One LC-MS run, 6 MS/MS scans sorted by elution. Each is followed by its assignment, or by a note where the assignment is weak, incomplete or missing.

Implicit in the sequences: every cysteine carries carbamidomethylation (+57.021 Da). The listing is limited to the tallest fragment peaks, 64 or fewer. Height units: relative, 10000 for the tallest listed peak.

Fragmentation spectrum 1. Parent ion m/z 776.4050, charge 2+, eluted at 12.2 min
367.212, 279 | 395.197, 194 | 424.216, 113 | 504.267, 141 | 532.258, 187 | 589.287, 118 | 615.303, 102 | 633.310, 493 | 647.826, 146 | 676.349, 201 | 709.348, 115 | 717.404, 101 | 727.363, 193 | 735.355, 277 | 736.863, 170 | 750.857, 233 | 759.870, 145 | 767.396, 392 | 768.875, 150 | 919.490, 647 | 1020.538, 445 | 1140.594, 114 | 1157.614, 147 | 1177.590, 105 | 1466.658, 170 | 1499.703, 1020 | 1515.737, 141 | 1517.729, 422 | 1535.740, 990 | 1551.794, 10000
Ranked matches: {"VTGHHTPLYSTNPK": "highly likely"}
Theoretical neutral mass: 1550.7841 Da | Bond coverage: 6 of 13 | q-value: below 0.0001 | Protein match: chitinase (SAMN05444388_102313, A0A1M5IZ07) | Measured neutral mass: 1550.795 Da
What each peak is:
367.212, 279 ? | 395.197, 194 b4+ | 424.216, 113 ? | 504.267, 141 a5+ | 532.258, 187 b5+ | 589.287, 118 ? | 615.303, 102 b6-H2O+ | 633.310, 493 b6+ | 647.826, 146 y11++ | 676.349, 201 y12++ | 709.348, 115 y6+ | 717.404, 101 ? | 727.363, 193 ? | 735.355, 277 ? | 736.863, 170 ? | 750.857, 233 ? | 759.870, 145 ? | 767.396, 392 precursor-H2O++ | 768.875, 150 ? | 919.490, 647 y8+ | 1020.538, 445 y9+ | 1140.594, 114 ? | 1157.614, 147 y10+ | 1177.590, 105 ? | 1466.658, 170 ? | 1499.703, 1020 ? | 1515.737, 141 ? | 1517.729, 422 ? | 1535.740, 990 ? | 1551.794, 10000 precursor+

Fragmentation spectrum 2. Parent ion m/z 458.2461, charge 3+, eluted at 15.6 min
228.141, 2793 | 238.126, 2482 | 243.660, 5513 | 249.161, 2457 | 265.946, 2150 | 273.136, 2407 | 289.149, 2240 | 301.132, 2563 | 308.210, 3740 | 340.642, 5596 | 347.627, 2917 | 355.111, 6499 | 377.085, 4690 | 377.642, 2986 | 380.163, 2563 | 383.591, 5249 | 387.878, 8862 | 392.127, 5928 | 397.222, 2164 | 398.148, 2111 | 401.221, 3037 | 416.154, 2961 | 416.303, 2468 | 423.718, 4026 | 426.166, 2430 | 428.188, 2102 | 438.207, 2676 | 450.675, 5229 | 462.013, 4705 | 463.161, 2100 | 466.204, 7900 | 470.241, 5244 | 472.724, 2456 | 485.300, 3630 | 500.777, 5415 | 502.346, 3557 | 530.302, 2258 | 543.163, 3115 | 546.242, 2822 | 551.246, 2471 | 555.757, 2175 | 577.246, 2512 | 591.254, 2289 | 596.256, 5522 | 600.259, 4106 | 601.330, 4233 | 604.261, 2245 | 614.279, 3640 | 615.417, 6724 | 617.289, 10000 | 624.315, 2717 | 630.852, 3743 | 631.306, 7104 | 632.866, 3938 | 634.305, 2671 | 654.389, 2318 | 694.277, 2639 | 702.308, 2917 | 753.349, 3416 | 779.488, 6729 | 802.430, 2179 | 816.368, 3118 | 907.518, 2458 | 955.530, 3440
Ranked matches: {"HQAEEYILNKK": "about even"}
Measured neutral mass: 1371.716 Da
What each peak is:
228.141, 2793 ? | 238.126, 2482 a2+ | 243.660, 5513 ? | 249.161, 2457 ? | 265.946, 2150 ? | 273.136, 2407 ? | 289.149, 2240 ? | 301.132, 2563 ? | 308.210, 3740 y5++ | 340.642, 5596 ? | 347.627, 2917 ? | 355.111, 6499 ? | 377.085, 4690 ? | 377.642, 2986 ? | 380.163, 2563 ? | 383.591, 5249 ? | 387.878, 8862 ? | 392.127, 5928 ? | 397.222, 2164 ? | 398.148, 2111 ? | 401.221, 3037 ? | 416.154, 2961 ? | 416.303, 2468 ? | 423.718, 4026 ? | 426.166, 2430 ? | 428.188, 2102 ? | 438.207, 2676 a4+ | 450.675, 5229 ? | 462.013, 4705 ? | 463.161, 2100 ? | 466.204, 7900 b4+ | 470.241, 5244 ? | 472.724, 2456 ? | 485.300, 3630 y4-NH3+ | 500.777, 5415 ? | 502.346, 3557 ? | 530.302, 2258 ? | 543.163, 3115 ? | 546.242, 2822 ? | 551.246, 2471 ? | 555.757, 2175 ? | 577.246, 2512 b5-H2O+ | 591.254, 2289 ? | 596.256, 5522 ? | 600.259, 4106 ? | 601.330, 4233 ? | 604.261, 2245 ? | 614.279, 3640 ? | 615.417, 6724 y5+ | 617.289, 10000 ? | 624.315, 2717 ? | 630.852, 3743 ? | 631.306, 7104 ? | 632.866, 3938 ? | 634.305, 2671 ? | 654.389, 2318 ? | 694.277, 2639 ? | 702.308, 2917 ? | 753.349, 3416 ? | 779.488, 6729 ? | 802.430, 2179 ? | 816.368, 3118 ? | 907.518, 2458 y7+ | 955.530, 3440 ?

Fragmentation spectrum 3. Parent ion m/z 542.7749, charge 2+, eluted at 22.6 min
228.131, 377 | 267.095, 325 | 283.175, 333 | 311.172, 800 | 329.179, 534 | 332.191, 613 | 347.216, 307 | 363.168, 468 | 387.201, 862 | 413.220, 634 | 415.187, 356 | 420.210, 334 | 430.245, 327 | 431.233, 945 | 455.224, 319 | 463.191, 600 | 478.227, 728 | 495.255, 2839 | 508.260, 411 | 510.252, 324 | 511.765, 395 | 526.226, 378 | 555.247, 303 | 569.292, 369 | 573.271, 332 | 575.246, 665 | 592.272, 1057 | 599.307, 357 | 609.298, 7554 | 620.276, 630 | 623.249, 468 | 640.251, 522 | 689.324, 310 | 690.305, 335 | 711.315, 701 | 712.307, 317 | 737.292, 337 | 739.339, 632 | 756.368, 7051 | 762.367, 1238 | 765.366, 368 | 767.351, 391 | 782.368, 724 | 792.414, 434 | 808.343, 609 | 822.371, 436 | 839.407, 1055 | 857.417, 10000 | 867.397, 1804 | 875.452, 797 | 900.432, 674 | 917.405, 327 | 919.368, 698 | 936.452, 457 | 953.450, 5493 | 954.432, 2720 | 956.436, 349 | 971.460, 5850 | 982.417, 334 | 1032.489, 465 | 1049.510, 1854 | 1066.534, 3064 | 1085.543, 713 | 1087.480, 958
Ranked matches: {"LNTFNYNAK": "almost certain"}
Theoretical neutral mass: 1083.5349 Da | Bond coverage: 7 of 8 | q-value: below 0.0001 | Measured neutral mass: 1083.535 Da
What each peak is:
228.131, 377 b2+ | 267.095, 325 ? | 283.175, 333 ? | 311.172, 800 b3-H2O+ | 329.179, 534 b3+ | 332.191, 613 y3+ | 347.216, 307 ? | 363.168, 468 int NTF | 387.201, 862 ? | 413.220, 634 ? | 415.187, 356 ? | 420.210, 334 y7-H2O++ | 430.245, 327 ? | 431.233, 945 ? | 455.224, 319 ? | 463.191, 600 int NYNA | 478.227, 728 y4-NH3+ | 495.255, 2839 y4+ | 508.260, 411 ? | 510.252, 324 ? | 511.765, 395 ? | 526.226, 378 int TFNY | 555.247, 303 ? | 569.292, 369 ? | 573.271, 332 b5-NH3+ | 575.246, 665 ? | 592.272, 1057 y5-NH3+ | 599.307, 357 ? | 609.298, 7554 y5+ | 620.276, 630 ? | 623.249, 468 ? | 640.251, 522 ? | 689.324, 310 ? | 690.305, 335 ? | 711.315, 701 ? | 712.307, 317 ? | 737.292, 337 ? | 739.339, 632 y6-NH3+ | 756.368, 7051 y6+ | 762.367, 1238 ? | 765.366, 368 ? | 767.351, 391 ? | 782.368, 724 ? | 792.414, 434 ? | 808.343, 609 ? | 822.371, 436 ? | 839.407, 1055 y7-H2O+ | 857.417, 10000 y7+ | 867.397, 1804 b7+ | 875.452, 797 ? | 900.432, 674 ? | 917.405, 327 ? | 919.368, 698 ? | 936.452, 457 ? | 953.450, 5493 y8-H2O+ | 954.432, 2720 y8-NH3+ | 956.436, 349 ? | 971.460, 5850 y8+ | 982.417, 334 ? | 1032.489, 465 ? | 1049.510, 1854 ? | 1066.534, 3064 ? | 1085.543, 713 ? | 1087.480, 958 ?

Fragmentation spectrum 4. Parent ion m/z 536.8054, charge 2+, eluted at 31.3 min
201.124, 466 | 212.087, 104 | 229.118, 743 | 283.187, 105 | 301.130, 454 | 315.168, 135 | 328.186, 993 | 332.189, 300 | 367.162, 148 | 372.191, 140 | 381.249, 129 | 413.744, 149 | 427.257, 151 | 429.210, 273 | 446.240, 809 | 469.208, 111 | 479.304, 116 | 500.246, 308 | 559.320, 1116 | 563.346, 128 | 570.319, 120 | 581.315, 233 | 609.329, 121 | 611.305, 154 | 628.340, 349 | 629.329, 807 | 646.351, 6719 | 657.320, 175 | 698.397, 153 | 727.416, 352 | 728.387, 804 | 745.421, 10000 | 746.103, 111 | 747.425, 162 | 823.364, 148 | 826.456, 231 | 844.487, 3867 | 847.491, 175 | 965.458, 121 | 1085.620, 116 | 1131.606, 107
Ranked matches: {"DLVVSLNGQK": "almost certain"}
Theoretical neutral mass: 1071.5924 Da | Bond coverage: 6 of 9 | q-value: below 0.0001 | Protein match: Zinc metalloprotease (SAMN05444388_101779, A0A1M5HB67) | Measured neutral mass: 1071.596 Da
What each peak is:
201.124, 466 a2+ | 212.087, 104 ? | 229.118, 743 b2+ | 283.187, 105 ? | 301.130, 454 ? | 315.168, 135 y3-NH3+ | 328.186, 993 b3+ | 332.189, 300 y3+ | 367.162, 148 ? | 372.191, 140 ? | 381.249, 129 ? | 413.744, 149 y8-H2O++ | 427.257, 151 b4+ | 429.210, 273 y4-NH3+ | 446.240, 809 y4+ | 469.208, 111 ? | 479.304, 116 ? | 500.246, 308 ? | 559.320, 1116 y5+ | 563.346, 128 ? | 570.319, 120 ? | 581.315, 233 ? | 609.329, 121 ? | 611.305, 154 ? | 628.340, 349 y6-H2O+ | 629.329, 807 y6-NH3+ | 646.351, 6719 y6+ | 657.320, 175 ? | 698.397, 153 ? | 727.416, 352 y7-H2O+ | 728.387, 804 y7-NH3+ | 745.421, 10000 y7+ | 746.103, 111 ? | 747.425, 162 ? | 823.364, 148 ? | 826.456, 231 ? | 844.487, 3867 y8+ | 847.491, 175 ? | 965.458, 121 ? | 1085.620, 116 ? | 1131.606, 107 ?

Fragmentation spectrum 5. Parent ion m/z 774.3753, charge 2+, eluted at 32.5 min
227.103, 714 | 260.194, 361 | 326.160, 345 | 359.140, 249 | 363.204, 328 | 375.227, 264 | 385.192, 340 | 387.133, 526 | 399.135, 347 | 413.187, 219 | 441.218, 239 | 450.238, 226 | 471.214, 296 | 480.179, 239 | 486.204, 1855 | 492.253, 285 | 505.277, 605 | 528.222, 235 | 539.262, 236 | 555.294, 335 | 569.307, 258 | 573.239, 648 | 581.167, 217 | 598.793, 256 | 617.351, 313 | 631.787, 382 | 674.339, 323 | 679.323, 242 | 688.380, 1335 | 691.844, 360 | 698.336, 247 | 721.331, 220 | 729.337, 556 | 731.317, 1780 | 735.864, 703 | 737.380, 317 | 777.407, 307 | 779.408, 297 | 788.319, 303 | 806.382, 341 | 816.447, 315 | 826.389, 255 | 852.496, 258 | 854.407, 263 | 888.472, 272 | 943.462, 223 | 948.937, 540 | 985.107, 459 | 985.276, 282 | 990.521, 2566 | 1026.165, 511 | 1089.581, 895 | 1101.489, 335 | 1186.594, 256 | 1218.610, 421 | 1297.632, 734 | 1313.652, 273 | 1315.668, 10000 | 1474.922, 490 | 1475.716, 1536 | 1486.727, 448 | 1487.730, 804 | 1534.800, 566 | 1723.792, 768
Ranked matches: {"GCPEVTSEALEDLK": "highly likely"}
Theoretical neutral mass: 1546.7185 Da | Bond coverage: 5 of 13 | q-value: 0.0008 | Protein match: Cell envelope biogenesis protein OmpA (BKM63_04650, A0A1J7CPQ2) | Measured neutral mass: 1546.736 Da
What each peak is:
227.103, 714 ? | 260.194, 361 y2+ | 326.160, 345 ? | 359.140, 249 ? | 363.204, 328 ? | 375.227, 264 y3+ | 385.192, 340 ? | 387.133, 526 ? | 399.135, 347 ? | 413.187, 219 ? | 441.218, 239 ? | 450.238, 226 ? | 471.214, 296 ? | 480.179, 239 ? | 486.204, 1855 ? | 492.253, 285 ? | 505.277, 605 ? | 528.222, 235 ? | 539.262, 236 ? | 555.294, 335 ? | 569.307, 258 ? | 573.239, 648 ? | 581.167, 217 ? | 598.793, 256 ? | 617.351, 313 y5+ | 631.787, 382 ? | 674.339, 323 ? | 679.323, 242 ? | 688.380, 1335 y6+ | 691.844, 360 ? | 698.336, 247 ? | 721.331, 220 ? | 729.337, 556 ? | 731.317, 1780 b7+ | 735.864, 703 ? | 737.380, 317 ? | 777.407, 307 ? | 779.408, 297 ? | 788.319, 303 ? | 806.382, 341 ? | 816.447, 315 ? | 826.389, 255 ? | 852.496, 258 ? | 854.407, 263 ? | 888.472, 272 ? | 943.462, 223 ? | 948.937, 540 ? | 985.107, 459 ? | 985.276, 282 ? | 990.521, 2566 ? | 1026.165, 511 ? | 1089.581, 895 ? | 1101.489, 335 ? | 1186.594, 256 ? | 1218.610, 421 ? | 1297.632, 734 ? | 1313.652, 273 y12-NH3+ | 1315.668, 10000 ? | 1474.922, 490 ? | 1475.716, 1536 ? | 1486.727, 448 ? | 1487.730, 804 ? | 1534.800, 566 ? | 1723.792, 768 ?

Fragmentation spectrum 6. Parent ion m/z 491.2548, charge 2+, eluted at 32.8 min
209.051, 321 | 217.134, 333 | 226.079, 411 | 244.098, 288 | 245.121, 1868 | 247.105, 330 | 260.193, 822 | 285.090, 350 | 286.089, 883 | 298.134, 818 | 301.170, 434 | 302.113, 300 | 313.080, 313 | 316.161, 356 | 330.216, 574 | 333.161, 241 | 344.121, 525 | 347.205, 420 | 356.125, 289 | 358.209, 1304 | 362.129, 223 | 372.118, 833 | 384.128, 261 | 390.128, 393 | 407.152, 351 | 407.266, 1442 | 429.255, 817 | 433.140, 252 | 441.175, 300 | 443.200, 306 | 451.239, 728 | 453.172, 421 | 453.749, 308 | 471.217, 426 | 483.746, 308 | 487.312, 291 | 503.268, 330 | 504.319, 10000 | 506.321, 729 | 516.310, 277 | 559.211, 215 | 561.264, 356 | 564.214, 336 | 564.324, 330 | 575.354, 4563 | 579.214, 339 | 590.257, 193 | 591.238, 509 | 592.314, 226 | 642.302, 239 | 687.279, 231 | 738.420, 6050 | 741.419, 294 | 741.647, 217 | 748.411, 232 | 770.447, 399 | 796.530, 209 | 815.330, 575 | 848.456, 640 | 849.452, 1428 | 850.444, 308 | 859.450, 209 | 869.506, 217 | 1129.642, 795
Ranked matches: {"DQYAPFIK": "almost certain"}
Theoretical neutral mass: 980.4967 Da | Bond coverage: 5 of 7 | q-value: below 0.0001 | Protein match: Cytochrome c-type biogenesis protein CcsB (SAMN05444388_11031, A0A1M5SLW5) | Measured neutral mass: 980.495 Da
What each peak is:
209.051, 321 ? | 217.134, 333 ? | 226.079, 411 b2-H2O+ | 244.098, 288 ? | 245.121, 1868 ? | 247.105, 330 ? | 260.193, 822 y2+ | 285.090, 350 ? | 286.089, 883 ? | 298.134, 818 ? | 301.170, 434 ? | 302.113, 300 ? | 313.080, 313 ? | 316.161, 356 ? | 330.216, 574 ? | 333.161, 241 ? | 344.121, 525 ? | 347.205, 420 ? | 356.125, 289 ? | 358.209, 1304 ? | 362.129, 223 ? | 372.118, 833 ? | 384.128, 261 ? | 390.128, 393 b3-NH3+ | 407.152, 351 b3+ | 407.266, 1442 y3+ | 429.255, 817 ? | 433.140, 252 ? | 441.175, 300 ? | 443.200, 306 ? | 451.239, 728 ? | 453.172, 421 ? | 453.749, 308 ? | 471.217, 426 ? | 483.746, 308 ? | 487.312, 291 ? | 503.268, 330 ? | 504.319, 10000 y4+ | 506.321, 729 ? | 516.310, 277 ? | 559.211, 215 ? | 561.264, 356 ? | 564.214, 336 ? | 564.324, 330 ? | 575.354, 4563 y5+ | 579.214, 339 ? | 590.257, 193 ? | 591.238, 509 ? | 592.314, 226 ? | 642.302, 239 ? | 687.279, 231 ? | 738.420, 6050 y6+ | 741.419, 294 ? | 741.647, 217 ? | 748.411, 232 ? | 770.447, 399 ? | 796.530, 209 ? | 815.330, 575 ? | 848.456, 640 ? | 849.452, 1428 y7-NH3+ | 850.444, 308 ? | 859.450, 209 ? | 869.506, 217 ? | 1129.642, 795 ?

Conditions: In terms of species, the sample is from Flavobacterium johnsoniae. Enzyme used for proteolysis: trypsin. Acquisition was done on timsTOF Pro.